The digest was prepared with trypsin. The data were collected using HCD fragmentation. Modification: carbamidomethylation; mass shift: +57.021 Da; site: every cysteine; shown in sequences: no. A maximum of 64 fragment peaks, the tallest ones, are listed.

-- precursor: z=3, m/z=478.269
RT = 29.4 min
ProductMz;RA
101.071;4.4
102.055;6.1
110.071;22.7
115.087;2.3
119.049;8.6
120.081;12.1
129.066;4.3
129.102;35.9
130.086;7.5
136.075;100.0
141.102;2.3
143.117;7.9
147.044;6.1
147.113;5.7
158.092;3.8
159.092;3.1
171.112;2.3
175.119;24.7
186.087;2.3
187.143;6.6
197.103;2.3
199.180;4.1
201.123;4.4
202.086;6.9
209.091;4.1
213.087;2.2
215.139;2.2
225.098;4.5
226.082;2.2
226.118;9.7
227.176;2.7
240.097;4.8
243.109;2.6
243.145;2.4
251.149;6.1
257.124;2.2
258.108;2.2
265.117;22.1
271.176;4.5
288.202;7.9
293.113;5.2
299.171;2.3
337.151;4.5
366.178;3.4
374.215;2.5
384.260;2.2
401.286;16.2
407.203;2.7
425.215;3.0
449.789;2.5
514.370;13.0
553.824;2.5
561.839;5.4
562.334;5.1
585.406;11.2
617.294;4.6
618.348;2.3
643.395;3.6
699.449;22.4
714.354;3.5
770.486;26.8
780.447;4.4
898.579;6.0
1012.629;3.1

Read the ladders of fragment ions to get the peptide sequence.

The uncharged mass of the precursor at m/z 478.269 (3+) is 1431.785 Da.

The y ions, taken from the C-terminus, build up from water plus a proton (19.018):
y1 175.119: +156.101 = R
y2 288.202: +113.083 = L/I
y3 401.286: +113.084 = L/I
y4 514.370: +113.084 = L/I
y5 585.406: +71.036 = A
y6 699.449: +114.043 = N
y7 770.486: +71.037 = A
y8 898.579: +128.093 = K
y9 1012.629: +114.050 = N
Step from the last y ion to MH+: 420.16 = residues not identified by this step

Reading, N- to C-terminus: [420.16 Da]NKANALLLR (unresolved stretches are given as masses). Mass does not tell L from I, so L stands for either.

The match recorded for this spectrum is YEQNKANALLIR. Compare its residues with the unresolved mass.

YEQ accounts for the 420.16 gap (calc. 420.164).
Whole peptide: calculated 1431.783 Da, measured 1431.785.

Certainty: very strong, 99%
Ions assigned:
m/z 101.07: imm Q
m/z 102.06: imm E
m/z 136.08: imm Y
m/z 158.09: y(1)-NH3
m/z 175.12: y(1)
m/z 186.09: AN internal
m/z 199.18: LL-CO internal
m/z 227.18: LL internal
m/z 240.10: EQ-H2O internal
m/z 243.11: QN internal
m/z 243.15: NK internal
m/z 257.12: ANA internal
m/z 258.11: EQ internal
m/z 265.12: a(2)
m/z 271.18: y(2)-NH3
m/z 288.20: y(2)
m/z 293.11: b(2)
m/z 299.17: NAL internal
m/z 384.26: y(3)-NH3
m/z 401.29: y(3)
m/z 449.79: y(8)++
m/z 514.37: y(4)
m/z 562.33: y(10)-NH3++
m/z 585.41: y(5)
m/z 699.45: y(6)
m/z 770.49: y(7)
m/z 898.58: y(8)
m/z 1012.63: y(9)